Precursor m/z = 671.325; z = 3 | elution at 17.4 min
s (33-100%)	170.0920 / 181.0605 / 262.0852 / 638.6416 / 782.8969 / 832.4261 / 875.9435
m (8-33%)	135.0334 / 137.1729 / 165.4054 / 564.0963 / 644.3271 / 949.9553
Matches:
* NM[Oxidation]SVNTFDEVTKKEPEK 0.60
* something else 0.40
Ions assigned:
  782.8969 y13++
  832.4261 y14++
  875.9435 y15++
  262.0852 b2

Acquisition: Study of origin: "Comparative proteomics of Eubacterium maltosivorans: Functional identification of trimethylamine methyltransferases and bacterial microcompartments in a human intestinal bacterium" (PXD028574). The sample was taken from Eubacterium maltosivorans. Sample details: material: cells; medium: basal medium with 2.5 g/L peptone and 2.5 g/L yeast extract; time: late exponential phase. Enzyme used for proteolysis: trypsin. Instrument: Orbitrap Exploris 480, HCD.